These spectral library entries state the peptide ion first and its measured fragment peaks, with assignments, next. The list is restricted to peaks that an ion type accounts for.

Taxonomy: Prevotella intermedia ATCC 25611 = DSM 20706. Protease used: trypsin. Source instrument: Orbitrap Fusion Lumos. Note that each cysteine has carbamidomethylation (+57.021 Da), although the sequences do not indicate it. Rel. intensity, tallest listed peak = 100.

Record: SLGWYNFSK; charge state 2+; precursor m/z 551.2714
84.081 4.3 imm K-NH3
86.097 24.3 imm L/I
120.081 4.2 imm F
129.103 8.2 y1-H2O
136.076 10.0 imm Y
147.113 4.9 y1
159.092 9.6 imm W
173.130 100.0 a2
201.125 16.9 b2
216.114 3.8 internal GW-CO
234.146 5.8 y2
244.110 8.8 internal GW
381.217 6.8 y3
407.173 3.1 internal GWY
495.260 11.1 y4
658.325 23.5 y5
844.404 6.2 y6
901.427 53.9 y7
Confidence: almost certain

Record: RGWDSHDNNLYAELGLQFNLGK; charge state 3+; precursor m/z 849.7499
120.080 5.4 imm F
129.102 10.4 y1-H2O
136.075 11.9 imm Y
159.091 15.8 imm W
171.112 6.2 internal LG
204.133 7.9 y2
317.218 5.8 y3
427.680 9.0 b7²⁺
431.260 8.9 y4
484.701 16.8 b8²⁺
515.235 16.7 b4
532.718 5.1 b9-H2O²⁺
533.209 15.9 b9-NH3²⁺
541.723 100.0 b9²⁺
578.329 14.0 y5
589.753 7.5 b10-NH3²⁺
598.264 70.2 b10²⁺
602.267 5.5 b5
671.284 7.2 b11-NH3²⁺
679.797 13.8 b11²⁺
689.361 8.3 y6-NH3
706.385 6.1 y6
715.314 14.0 b12²⁺
739.324 5.6 b6
779.834 13.0 b13²⁺
780.338 16.8 b13²⁺ 13C
819.468 6.7 y7
854.353 6.5 b7
859.473 6.8 y8-NH3
864.888 9.2 b15²⁺
876.492 26.6 y8
985.464 5.8 b17²⁺
989.575 19.3 y9
1118.617 10.9 y10
1189.652 23.3 y11
1195.524 7.4 b10
1352.715 17.6 y12
Confidence: almost certain

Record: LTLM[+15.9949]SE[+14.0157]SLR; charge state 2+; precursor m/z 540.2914
86.097 67.9 imm L/I
175.120 10.1 y1
187.145 53.7 a2
197.130 22.1 b2-H2O
201.125 5.1 internal SL
215.141 41.1 b2
261.129 5.0 internal LM[+15.9949]
288.205 2.7 y2
310.215 17.4 b3-H2O
344.688 3.5 y6-CH4SO²⁺
362.177 3.2 internal TLM[+15.9949]
367.682 6.4 y6-H2O²⁺
375.238 11.7 y3
376.687 9.3 y6²⁺
401.230 8.2 y7-CH4SO²⁺
424.224 3.9 y7-H2O²⁺
433.229 19.4 y7²⁺
451.755 3.2 y8-CH4SO²⁺
475.259 3.1 b4
483.755 4.0 y8²⁺
518.298 14.3 y4
531.291 4.1 precursor-H2O²⁺
587.320 6.8 y5-H2O
605.330 100.0 y5
688.367 39.6 y6-CH4SO
734.356 2.8 y6-H2O
752.366 77.8 y6
801.453 44.1 y7-CH4SO
865.451 47.7 y7
902.501 16.8 y8-CH4SO
966.499 20.4 y8
Confidence: highly likely

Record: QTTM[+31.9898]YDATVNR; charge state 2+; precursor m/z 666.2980
101.070 5.7 a1
136.075 4.5 imm Y
175.118 11.3 y1
202.118 8.4 a2
212.102 14.4 b2-H2O
213.086 5.4 b2-NH3
230.113 11.4 b2
237.089 4.7 internal TM[+31.9898]-CO
247.074 7.2 internal TM[+31.9898]-H2O
265.085 15.7 internal TM[+31.9898]
272.135 6.7 y2-NH3
289.161 15.1 y2
299.105 5.0 internal M[+31.9898]Y-CO
313.150 3.8 b3-H2O
314.134 3.7 b3-NH3
327.100 2.3 internal M[+31.9898]Y
388.229 13.7 y3
442.127 4.4 internal M[+31.9898]YD
476.180 4.0 b4-H2O
477.164 16.5 b4-NH3
489.277 26.4 y4
542.739 3.0 y9-H2O²⁺
543.175 3.6 internal TM[+31.9898]YD
560.314 54.9 y5
640.224 2.6 b5-NH3
657.292 100.0 precursor-H2O²⁺
675.341 67.2 y6
754.269 5.1 b6-H2O
755.258 3.1 b6-NH3
820.394 3.8 y7-H2O
821.375 4.1 y7-NH3
838.404 63.5 y7
926.356 3.3 b8-H2O
1001.433 32.9 y8
1084.471 3.4 y9-H2O
1085.458 2.4 y9-NH3
1102.480 58.8 y9
1185.518 3.2 y10-H2O
1203.528 12.8 y10
Confidence: highly likely

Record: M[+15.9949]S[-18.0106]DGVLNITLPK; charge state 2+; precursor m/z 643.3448
129.102 8.2 y1-H2O
147.113 7.5 y1
226.155 15.0 y2-H2O
244.165 100.0 y2
332.091 2.3 b3
357.250 9.5 y3
458.297 4.8 y4
488.181 9.1 b5
601.265 10.6 b6
634.339 2.7 precursor-H2O²⁺
685.424 2.6 y6
715.308 27.8 b7
798.508 6.9 y7
828.392 9.7 b8
901.440 3.4 a9
911.429 14.7 b9-H2O
929.439 26.1 b9
1014.528 30.6 a10
1024.515 3.6 b10-H2O
1042.523 51.9 b10
1069.623 2.2 y10
Confidence: highly likely
Also possible: M[+15.9949]SD[-18.0106]GVLNITLPK, less likely